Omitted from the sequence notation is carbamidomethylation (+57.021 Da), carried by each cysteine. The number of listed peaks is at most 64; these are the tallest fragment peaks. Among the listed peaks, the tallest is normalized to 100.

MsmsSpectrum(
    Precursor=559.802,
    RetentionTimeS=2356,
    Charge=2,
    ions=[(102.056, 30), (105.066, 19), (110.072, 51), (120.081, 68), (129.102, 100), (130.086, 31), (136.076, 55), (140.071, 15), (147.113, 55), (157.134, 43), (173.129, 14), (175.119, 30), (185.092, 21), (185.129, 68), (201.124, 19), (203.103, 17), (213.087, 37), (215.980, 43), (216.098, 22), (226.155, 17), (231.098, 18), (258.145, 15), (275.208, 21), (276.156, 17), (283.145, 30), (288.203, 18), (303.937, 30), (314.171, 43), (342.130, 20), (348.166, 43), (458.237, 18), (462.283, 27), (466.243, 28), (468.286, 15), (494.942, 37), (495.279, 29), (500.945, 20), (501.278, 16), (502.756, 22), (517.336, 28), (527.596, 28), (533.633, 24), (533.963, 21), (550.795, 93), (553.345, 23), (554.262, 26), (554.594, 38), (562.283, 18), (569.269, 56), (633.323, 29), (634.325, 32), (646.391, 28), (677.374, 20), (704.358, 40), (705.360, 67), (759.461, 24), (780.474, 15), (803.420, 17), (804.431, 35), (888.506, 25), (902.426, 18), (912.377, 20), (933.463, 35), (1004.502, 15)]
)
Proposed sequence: ETELELKEK
Estimated probability: 99%
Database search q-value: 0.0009 | Source protein: Septin-8 (Septin8, Q8CHH9) | Protein positions: 354-362 | Species: Mus musculus | Precursor neutral mass: 1117.589 Da
Assigned peaks:
a1: 102.056
y1-H2O: 129.102
y1-NH3: 130.086
y1: 147.113
a2: 203.103
b2-H2O: 213.087
b2: 231.098
y2-H2O: 258.145
y2: 276.156
b3-H2O: 342.130
y8++: 495.279
y4: 517.336
precursor-H2O++: 550.795
y6: 759.461
y7: 888.506

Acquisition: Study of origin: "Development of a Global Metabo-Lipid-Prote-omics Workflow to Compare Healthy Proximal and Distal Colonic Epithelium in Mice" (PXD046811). This one is from Mus musculus. Recorded for this sample: genotype: wild type; health: healthy. The protease here was trypsin. Acquired on Q Exactive HF-X with HCD.